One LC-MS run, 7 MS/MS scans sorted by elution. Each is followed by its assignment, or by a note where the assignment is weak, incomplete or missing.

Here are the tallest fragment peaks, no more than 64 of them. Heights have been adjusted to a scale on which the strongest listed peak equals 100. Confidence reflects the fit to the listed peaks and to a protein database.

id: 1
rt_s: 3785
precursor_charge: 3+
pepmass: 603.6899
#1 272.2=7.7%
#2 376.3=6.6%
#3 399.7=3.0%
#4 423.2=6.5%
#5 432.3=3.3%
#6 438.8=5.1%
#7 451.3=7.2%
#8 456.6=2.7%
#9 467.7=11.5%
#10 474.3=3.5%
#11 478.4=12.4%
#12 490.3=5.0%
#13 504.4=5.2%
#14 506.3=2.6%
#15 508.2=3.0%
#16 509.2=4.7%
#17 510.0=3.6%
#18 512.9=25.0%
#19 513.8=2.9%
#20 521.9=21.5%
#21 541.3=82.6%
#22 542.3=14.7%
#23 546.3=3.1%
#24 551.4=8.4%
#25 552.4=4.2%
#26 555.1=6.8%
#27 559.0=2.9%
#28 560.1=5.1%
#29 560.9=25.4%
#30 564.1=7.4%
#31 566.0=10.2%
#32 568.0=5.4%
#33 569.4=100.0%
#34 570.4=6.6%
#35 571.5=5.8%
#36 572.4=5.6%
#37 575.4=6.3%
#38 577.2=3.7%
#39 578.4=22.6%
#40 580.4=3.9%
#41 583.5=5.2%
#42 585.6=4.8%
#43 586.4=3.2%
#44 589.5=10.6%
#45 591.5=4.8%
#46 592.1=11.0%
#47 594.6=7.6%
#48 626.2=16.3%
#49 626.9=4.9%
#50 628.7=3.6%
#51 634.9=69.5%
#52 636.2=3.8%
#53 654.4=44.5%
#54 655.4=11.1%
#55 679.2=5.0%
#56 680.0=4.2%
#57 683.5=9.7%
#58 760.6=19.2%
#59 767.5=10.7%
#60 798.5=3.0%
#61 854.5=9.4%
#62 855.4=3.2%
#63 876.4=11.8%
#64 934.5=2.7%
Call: (+304.21)-APPIDR(+0.98)SILPTAPR (highly likely, 90%)
Formula: C75[13C]7H138N20[15N]2O23 | Cleavages seen: 8 of 13 | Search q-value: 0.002 | Organism: Homo sapiens | Measured neutral mass: 1808.048 Da | Residues the ladder does not order: P2-I4, P10-A12, P13-R14
Annotated peaks: 272.2 = y2, 376.3 = b1, 478.4 = b6^2+, 506.3 = y9^2+, 512.9 = b7-H2O^2+, 521.9 = b7^2+, 541.3 = y5, 542.3 = y5 M+1, 569.4 = b8-H2O^2+, 578.4 = b8^2+, 634.9 = b9^2+, 654.4 = y6, 655.4 = y6 M+1, 683.5 = b4, 760.6 = b12-H2O^2+, 767.5 = y7, 798.5 = b5, 854.5 = y8, 855.4 = y8 M+1

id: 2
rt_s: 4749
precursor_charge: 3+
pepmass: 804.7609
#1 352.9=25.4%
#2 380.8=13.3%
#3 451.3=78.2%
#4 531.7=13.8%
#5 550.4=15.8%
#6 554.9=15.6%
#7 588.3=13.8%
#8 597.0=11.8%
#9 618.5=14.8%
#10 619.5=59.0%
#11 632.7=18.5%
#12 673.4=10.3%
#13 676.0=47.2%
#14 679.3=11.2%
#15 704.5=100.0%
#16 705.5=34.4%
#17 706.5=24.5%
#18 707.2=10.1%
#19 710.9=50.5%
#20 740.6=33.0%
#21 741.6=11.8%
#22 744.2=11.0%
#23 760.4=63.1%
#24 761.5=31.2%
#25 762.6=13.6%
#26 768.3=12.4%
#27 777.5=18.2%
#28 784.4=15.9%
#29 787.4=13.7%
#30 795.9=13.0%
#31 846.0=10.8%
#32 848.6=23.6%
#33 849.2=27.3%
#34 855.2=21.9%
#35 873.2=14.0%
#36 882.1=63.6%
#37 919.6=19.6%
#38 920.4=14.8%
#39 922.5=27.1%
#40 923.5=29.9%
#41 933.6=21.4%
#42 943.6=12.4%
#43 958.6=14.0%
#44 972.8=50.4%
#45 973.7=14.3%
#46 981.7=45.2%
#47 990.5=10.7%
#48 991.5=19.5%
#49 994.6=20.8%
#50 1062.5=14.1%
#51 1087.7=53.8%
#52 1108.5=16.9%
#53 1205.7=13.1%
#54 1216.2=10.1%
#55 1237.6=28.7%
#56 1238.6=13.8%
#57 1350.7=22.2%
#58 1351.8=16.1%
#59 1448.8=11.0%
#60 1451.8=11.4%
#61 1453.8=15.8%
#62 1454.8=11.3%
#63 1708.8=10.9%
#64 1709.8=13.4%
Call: (+304.21)-GFNEGLWEIENN(+0.98)PGVK(+304.21) (about even, 55%); alternatively (+304.21)-GFNEGLWEIEN(+0.98)NPGVK(+304.21) (about even, 45%)
The doubt is over which residue is modified.
Organism: Homo sapiens | Measured neutral mass: 2411.261 Da
Annotated peaks, taking the likeliest candidate: 352.9 = y4^2+, 451.3 = y1, 550.4 = y2, 588.3 = y8^2+, 619.5 = b8^2+, 676.0 = b9^2+, 704.5 = y4, 705.5 = y4 M+1, 740.6 = b10^2+, 846.0 = b12-H2O^2+, 855.2 = b12^2+, 922.5 = b6, 933.6 = y6, 943.6 = y14-H2O^2+, 972.8 = b15-H2O^2+, 981.7 = b15^2+, 1062.5 = y7, 1108.5 = b7, 1237.6 = b8, 1238.6 = b8 M+1, 1350.7 = b9, 1351.8 = b9 M+1, 1708.8 = b12, 1709.8 = b12 M+1

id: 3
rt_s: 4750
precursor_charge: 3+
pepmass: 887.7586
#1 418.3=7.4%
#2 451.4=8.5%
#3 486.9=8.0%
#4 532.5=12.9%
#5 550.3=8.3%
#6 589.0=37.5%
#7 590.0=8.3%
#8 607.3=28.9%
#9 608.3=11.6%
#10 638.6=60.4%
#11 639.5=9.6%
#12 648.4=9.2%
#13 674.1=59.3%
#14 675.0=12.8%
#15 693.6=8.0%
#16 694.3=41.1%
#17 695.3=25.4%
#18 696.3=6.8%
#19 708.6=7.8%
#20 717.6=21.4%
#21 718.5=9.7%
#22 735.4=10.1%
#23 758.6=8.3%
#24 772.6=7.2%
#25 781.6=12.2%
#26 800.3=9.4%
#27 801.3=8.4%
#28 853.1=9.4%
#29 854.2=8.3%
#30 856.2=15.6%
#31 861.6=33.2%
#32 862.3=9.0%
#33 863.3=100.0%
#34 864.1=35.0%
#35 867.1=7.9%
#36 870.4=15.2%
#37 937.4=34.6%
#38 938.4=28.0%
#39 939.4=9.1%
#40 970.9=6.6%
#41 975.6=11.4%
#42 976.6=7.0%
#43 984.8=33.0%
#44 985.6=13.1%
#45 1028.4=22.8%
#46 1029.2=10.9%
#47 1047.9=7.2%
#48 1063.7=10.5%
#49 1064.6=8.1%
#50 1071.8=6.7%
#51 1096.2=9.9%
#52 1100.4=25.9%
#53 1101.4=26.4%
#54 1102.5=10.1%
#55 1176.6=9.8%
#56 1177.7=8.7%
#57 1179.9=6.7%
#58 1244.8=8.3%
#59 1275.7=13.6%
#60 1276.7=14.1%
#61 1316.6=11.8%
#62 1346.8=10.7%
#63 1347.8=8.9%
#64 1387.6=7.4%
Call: (+304.21)-LTESPC(+57.02)ALVASQYGWSGN(+0.98)MER (highly likely, 90%)
Formula: C108[13C]7H178N28[15N]2O38S2 | Cleavages seen: 13 of 20 | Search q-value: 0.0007 | Organism: Homo sapiens | Measured neutral mass: 2660.254 Da | Residues the ladder does not order: P5-L8, G14-W15, N18-R21
Annotated peaks: 418.3 = b1, 550.3 = y4, 589.0 = b8^2+, 607.3 = y5, 608.3 = y5 M+1, 638.6 = b9^2+, 648.4 = b3, 674.1 = b10^2+, 694.3 = y6, 708.6 = b11-H2O^2+, 717.6 = b11^2+, 735.4 = b4, 772.6 = b12-H2O^2+, 781.6 = b12^2+, 863.3 = b13^2+, 937.4 = y8, 984.8 = b15^2+, 1028.4 = b16^2+, 1063.7 = b7 or y19-NH3^2+, 1071.8 = y19^2+, 1100.4 = y9, 1176.6 = b8, 1177.7 = b8 M+1, 1275.7 = b9, 1346.8 = b10, 1347.8 = b10 M+1

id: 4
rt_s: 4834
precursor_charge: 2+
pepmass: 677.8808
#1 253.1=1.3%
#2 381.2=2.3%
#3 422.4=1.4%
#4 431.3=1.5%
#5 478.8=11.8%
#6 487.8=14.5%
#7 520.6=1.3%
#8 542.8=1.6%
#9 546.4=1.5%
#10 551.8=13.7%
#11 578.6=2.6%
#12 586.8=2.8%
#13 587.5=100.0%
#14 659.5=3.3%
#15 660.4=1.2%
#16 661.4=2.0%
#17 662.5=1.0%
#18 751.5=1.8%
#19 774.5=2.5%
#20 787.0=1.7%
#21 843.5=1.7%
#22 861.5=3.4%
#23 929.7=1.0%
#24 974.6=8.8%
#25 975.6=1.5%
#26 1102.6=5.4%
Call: (+304.21)-QILDSLQAY (highly likely, 90%)
Formula: C55[13C]7H100N12[15N]2O19 | Cleavages seen: 6 of 8 | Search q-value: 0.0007 | Organism: Homo sapiens | Measured neutral mass: 1353.747 Da | Residues the ladder does not order: Q1-I2, A8-Y9
Annotated peaks: 253.1 = y2, 381.2 = y3, 546.4 = b2, 659.5 = b3, 660.4 = b3 M+1, 774.5 = b4, 843.5 = b5-H2O, 861.5 = b5, 974.6 = b6, 975.6 = b6 M+1, 1102.6 = b7

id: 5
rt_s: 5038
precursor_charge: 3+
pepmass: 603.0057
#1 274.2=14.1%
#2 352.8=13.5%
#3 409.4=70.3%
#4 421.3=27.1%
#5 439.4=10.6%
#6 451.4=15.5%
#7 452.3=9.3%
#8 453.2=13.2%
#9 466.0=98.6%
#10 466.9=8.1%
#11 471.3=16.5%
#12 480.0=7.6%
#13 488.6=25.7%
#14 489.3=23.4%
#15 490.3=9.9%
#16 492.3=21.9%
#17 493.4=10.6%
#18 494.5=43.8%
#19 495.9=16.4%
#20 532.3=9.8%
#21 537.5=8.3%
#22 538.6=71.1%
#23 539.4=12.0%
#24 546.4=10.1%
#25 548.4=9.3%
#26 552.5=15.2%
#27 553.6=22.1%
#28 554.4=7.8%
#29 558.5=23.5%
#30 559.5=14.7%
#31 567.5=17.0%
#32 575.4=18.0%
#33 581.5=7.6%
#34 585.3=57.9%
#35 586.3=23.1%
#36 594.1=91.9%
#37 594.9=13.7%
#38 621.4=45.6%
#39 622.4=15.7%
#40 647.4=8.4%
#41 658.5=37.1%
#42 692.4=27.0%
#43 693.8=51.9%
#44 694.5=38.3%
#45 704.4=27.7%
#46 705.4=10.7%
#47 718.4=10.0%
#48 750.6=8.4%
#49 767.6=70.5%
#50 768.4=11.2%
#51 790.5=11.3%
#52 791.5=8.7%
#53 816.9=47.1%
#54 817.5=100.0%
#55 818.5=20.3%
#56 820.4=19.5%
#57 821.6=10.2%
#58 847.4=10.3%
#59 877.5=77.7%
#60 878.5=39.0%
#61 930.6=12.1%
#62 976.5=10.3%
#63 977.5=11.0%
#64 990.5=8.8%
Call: (+304.21)-QAEALLGQAQ(+0.98)AFVR (almost certain, 98%)
Formula: C74[13C]7H132N20[15N]2O24 | Cleavages seen: 10 of 13 | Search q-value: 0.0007 | Organism: Homo sapiens | Measured neutral mass: 1805.995 Da | Residues the ladder does not order: Q1-A4
Annotated peaks: 274.2 = y2, 421.3 = y3, 439.4 = y8^2+, 492.3 = y4, 494.5 = b7^2+, 495.9 = y9^2+, 552.5 = y10^2+, 558.5 = b8^2+, 594.1 = b9^2+, 621.4 = y5, 622.4 = y5 M+1, 658.5 = b10^2+, 692.4 = y6, 693.8 = b11^2+, 704.4 = b4, 705.4 = b4 M+1, 767.6 = b12^2+, 816.9 = b13^2+, 817.5 = b5, 818.5 = b5 M+1, 820.4 = y7, 821.6 = y7 M+1, 877.5 = y8, 878.5 = y8 M+1, 930.6 = b6, 990.5 = y9

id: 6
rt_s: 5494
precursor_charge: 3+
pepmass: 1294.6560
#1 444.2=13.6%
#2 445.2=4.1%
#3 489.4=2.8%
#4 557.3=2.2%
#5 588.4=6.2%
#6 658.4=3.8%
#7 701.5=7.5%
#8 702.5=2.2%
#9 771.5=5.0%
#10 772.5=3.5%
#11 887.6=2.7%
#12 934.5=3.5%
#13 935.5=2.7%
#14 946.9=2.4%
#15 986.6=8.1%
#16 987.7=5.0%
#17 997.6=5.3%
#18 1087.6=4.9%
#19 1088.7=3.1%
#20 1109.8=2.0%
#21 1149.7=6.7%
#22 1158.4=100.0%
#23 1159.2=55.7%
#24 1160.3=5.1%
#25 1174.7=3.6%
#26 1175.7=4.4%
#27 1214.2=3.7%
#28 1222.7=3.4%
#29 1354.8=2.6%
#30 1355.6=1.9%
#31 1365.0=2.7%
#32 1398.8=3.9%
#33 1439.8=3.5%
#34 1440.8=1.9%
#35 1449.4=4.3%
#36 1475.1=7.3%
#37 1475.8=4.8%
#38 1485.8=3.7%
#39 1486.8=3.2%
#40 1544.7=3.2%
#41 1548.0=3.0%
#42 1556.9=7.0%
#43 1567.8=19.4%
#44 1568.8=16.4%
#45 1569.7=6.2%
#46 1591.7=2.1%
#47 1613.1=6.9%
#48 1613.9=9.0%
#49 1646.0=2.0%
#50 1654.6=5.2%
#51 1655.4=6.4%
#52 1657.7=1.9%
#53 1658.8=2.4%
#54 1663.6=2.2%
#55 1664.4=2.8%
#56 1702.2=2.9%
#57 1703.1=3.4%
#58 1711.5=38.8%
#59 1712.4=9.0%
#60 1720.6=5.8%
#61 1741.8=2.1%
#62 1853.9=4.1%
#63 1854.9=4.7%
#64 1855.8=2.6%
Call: (+304.21)-ALVIGEVTSGGC(+47.98)QPPQTYHVDDTNLYLTIPTAR (highly likely, 85%); alternatively other (less likely, 15%)
Formula: C163[13C]7H270N42[15N]2O57S | Cleavages seen: 13 of 32 | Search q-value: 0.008 | Organism: Homo sapiens | Measured neutral mass: 3880.946 Da | Residues the ladder does not order: A1-L2, G5-E6, G10-Q13, P14-L25, P30-R33
Annotated peaks: 444.2 = y4, 445.2 = y4 M+1, 489.4 = b2, 557.3 = y5, 588.4 = b3, 658.4 = y6, 701.5 = b4, 702.5 = b4 M+1, 771.5 = y7, 887.6 = b6, 934.5 = y8, 935.5 = y8 M+1, 986.6 = b7, 987.7 = b7 M+1, 1087.6 = b8, 1088.7 = b8 M+1, 1158.4 = y20^2+, 1174.7 = b9, 1354.8 = y24^2+, 1475.8 = y13-NH3, 1567.8 = b13, 1568.8 = b13 M+1

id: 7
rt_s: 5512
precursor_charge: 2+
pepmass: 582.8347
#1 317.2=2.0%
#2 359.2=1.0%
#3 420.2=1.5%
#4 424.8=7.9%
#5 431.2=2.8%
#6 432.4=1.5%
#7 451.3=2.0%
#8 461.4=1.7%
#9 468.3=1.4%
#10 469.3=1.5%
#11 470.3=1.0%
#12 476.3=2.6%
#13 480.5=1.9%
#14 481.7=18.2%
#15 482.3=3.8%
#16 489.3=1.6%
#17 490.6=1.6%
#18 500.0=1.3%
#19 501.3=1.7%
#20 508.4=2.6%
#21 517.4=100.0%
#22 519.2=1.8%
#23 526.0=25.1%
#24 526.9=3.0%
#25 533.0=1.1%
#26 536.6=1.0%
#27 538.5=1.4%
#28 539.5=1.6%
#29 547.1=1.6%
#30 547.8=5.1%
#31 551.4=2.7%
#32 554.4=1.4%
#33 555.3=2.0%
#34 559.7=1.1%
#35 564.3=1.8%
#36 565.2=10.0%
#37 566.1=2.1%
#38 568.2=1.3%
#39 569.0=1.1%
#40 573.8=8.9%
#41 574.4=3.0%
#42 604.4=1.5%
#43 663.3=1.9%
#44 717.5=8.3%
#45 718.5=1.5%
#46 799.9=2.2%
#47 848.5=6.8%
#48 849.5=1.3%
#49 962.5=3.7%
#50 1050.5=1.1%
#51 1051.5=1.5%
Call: (+304.21)-AIDLMNAL (highly likely, 85%); alternatively other (less likely, 15%)
Formula: C45[13C]7H90N10[15N]2O15S | Cleavages seen: 3 of 7 | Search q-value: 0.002 | Organism: Homo sapiens | Measured neutral mass: 1163.655 Da | Residues the ladder does not order: A1-L4, A7-L8
Annotated peaks: 431.2 = y4-NH3, 573.8 = p-H2O^2+, 717.5 = b4, 718.5 = b4 M+1, 848.5 = b5, 849.5 = b5 M+1, 962.5 = b6

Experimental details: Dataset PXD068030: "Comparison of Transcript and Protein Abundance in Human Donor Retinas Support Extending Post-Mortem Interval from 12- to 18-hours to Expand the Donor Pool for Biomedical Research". Material from Homo sapiens was analysed. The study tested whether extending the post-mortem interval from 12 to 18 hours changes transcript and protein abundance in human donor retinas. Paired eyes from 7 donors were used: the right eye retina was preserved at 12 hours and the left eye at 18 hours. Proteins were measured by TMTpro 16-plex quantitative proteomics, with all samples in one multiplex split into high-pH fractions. Experimental condition: material: retina (macular punch inferior to fovea); mixed in multiplex: post-mortem interval 12 h and 18 h, 7 donors; fraction: high pH fraction 26% acetonitrile. Enzyme used for proteolysis: trypsin. The instrument in this experiment was Orbitrap Eclipse; ions were fragmented by CID. Expect fragment mass errors of up to 0.5 m/z.